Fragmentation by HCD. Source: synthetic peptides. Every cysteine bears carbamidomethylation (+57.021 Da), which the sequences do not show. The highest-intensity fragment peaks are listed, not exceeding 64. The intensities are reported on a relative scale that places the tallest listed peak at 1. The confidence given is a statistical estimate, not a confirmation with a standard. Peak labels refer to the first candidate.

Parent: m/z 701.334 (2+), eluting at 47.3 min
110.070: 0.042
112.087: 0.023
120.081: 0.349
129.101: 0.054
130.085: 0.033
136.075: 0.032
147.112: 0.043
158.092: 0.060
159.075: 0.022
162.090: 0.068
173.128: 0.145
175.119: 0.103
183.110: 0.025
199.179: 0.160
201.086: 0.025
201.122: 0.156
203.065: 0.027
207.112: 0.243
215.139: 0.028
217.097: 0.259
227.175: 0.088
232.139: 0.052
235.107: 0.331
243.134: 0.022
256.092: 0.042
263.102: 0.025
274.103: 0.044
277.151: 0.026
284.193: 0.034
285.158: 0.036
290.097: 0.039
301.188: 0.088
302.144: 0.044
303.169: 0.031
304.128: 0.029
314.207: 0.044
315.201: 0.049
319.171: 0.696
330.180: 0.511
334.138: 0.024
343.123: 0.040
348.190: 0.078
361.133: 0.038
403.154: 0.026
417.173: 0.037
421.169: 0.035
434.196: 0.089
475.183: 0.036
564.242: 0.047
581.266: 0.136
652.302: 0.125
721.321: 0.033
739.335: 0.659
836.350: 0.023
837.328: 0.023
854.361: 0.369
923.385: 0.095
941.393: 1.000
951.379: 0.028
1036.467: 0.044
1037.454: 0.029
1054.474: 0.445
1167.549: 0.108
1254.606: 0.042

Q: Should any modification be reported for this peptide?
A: No, none.

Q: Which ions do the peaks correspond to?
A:
  175.119 y1
  232.139 y2
  319.171 y3
  434.196 y4
  581.266 y5
  652.302 y6
  739.335 y7
  854.361 y8
  941.393 y9
  1054.474 y10
  1167.549 y11
  235.107 b2
  348.190 b3
  158.092 y1-NH3
  302.144 y3-NH3
  417.173 y4-NH3
  564.242 y5-NH3
  721.321 y7-H2O
  836.350 y8-H2O
  837.328 y8-NH3
  923.385 y9-H2O
  1036.467 y10-H2O
  1037.454 y10-NH3
  217.097 b2-H2O
  330.180 b3-H2O
  207.112 a2
  159.075 internal SA
  173.128 internal SL-CO
  183.110 internal SL-H2O
  199.179 internal LL-CO
  201.122 internal SL
  203.065 internal SD
  227.175 internal LL
  256.092 internal DSA-H2O
  263.102 internal FD
  274.103 internal DSA
  290.097 internal SDS
  314.207 internal SLL
  334.138 internal AFD
  361.133 internal SDSA
  421.169 internal DSAF
  112.087 R-NH3 immonium
  120.081 F immonium

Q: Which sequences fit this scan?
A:
1) FSLLSDSAFDSGR | 99%

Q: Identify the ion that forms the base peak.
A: m/z 941.393 is assigned as y9, that is, the last 9 residues (SDSAFDSGR), charge 1+.

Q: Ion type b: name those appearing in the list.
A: b2 and b3.